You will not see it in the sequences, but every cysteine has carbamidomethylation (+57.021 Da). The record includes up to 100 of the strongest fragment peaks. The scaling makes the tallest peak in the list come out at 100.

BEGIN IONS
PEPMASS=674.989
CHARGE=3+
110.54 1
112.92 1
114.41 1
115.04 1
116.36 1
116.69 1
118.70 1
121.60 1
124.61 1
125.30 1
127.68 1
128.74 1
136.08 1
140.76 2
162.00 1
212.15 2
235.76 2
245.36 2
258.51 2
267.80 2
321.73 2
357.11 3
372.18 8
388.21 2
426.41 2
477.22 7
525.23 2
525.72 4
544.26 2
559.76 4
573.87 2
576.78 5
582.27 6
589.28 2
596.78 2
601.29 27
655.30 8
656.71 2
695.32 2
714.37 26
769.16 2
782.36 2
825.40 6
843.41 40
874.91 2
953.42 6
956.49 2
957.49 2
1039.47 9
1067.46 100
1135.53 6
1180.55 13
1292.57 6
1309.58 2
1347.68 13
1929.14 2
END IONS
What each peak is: 136.08 is imm(Y), 212.15 is y2, 372.18 is y3, 477.22 is b9++, 525.23 is b10-H2O++, 525.72 is b10-NH3++, 544.26 is y5, 582.27 is b11-NH3++, 601.29 is y6, 655.30 is b12++, 695.32 is b6, 714.37 is y7, 782.36 is b7, 825.40 is y8-H2O, 843.41 is y8, 953.42 is b9, 956.49 is y9, 1039.47 is a10, 1067.46 is b10, 1180.55 is b11, 1292.57 is b12-NH3
Best hit: TGVHHYSGNNIELGTACGK[+8.0142]
Confidence: very high
Modified residues: a heavy SILAC label on K19 | Calculated monoisotopic mass: 2021.9469 Da | Source protein: Large ribosomal subunit protein eL30 (RPL30, P62888)

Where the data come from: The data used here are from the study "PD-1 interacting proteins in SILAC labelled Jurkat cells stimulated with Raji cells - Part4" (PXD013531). Species sampled: Homo sapiens. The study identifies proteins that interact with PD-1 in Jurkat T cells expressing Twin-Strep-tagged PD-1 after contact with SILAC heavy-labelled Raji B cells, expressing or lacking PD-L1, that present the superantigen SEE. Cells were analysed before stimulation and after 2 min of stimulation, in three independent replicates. Proteins were subjected to digestion with trypsin. The spectra were recorded on Orbitrap Fusion Lumos. Fragments with a clear isotope pattern were recalculated as singly charged ions.